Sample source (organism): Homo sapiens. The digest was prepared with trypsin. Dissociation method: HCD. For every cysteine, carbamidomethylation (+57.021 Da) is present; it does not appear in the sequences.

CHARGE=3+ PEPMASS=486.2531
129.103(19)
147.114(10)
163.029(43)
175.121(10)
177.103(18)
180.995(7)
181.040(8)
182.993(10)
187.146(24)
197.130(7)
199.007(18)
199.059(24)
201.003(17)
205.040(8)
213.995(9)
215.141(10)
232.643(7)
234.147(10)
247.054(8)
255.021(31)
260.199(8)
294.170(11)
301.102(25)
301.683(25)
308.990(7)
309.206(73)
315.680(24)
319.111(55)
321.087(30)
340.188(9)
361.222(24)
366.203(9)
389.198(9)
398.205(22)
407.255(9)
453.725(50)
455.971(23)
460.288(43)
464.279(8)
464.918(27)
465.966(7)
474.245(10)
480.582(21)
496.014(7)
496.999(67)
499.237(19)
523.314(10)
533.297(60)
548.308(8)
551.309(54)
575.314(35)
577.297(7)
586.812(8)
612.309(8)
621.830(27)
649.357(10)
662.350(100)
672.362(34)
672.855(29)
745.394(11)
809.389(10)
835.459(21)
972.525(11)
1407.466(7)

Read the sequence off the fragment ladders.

Neutral precursor mass: 1455.737 Da, from m/z 486.2531 at charge 3+.

y series from the C-terminal end, starting value H2O + H+ (19.018):
y1 175.121: +156.103 = R
y3 361.222: +186.101 = a mass that would fit S + V
y4 460.288: +99.066 = V
y5 575.314: +115.026 = D
y6 662.350: +87.036 = S
y7 809.389: +147.039 = M(+15.99)
Last y -> MH+ (whole peptide): 647.36 = unidentified residues

b series read N-terminus first; origin at a proton (1.007):
b2 294.170: +293.163 = a mass that would fit H + R
b3 407.255: +113.085 = L/I
b4 464.279: +57.024 = G
b5 551.309: +87.030 = S

Across the two ladders, b 551.309 to the complement of y 809.389: 97.05 = P

Partial sequence: [293.163 Da]LGSPM[+15.9949]SDV[186.101 Da]R. Any L could be I.

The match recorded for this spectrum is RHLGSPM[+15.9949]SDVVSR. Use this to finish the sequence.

293.163: RH, 293.160 by calculation
186.101: VS, 186.100 by calculation
The whole peptide comes to 1455.725 Da, against 1455.737 measured.

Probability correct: 0.99
Annotated peaks: 662.350 = y6; 533.297 = b5-H2O; 551.309 = b5; 453.725 = y8^2+; 460.288 = y4; 575.314 = y5; 464.918 = p-CH4SO^3+; 361.222 = y3; 315.680 = b6-H2O^2+; 398.205 = b7^2+; 480.582 = p-NH3^3+; 499.237 = b9^2+; 294.170 = b2; 745.394 = y7-CH4SO; 809.389 = y7; 175.121 = y1; 523.314 = a5; 389.198 = b7-H2O^2+; 407.255 = b3; 464.279 = b4; 232.643 = b4^2+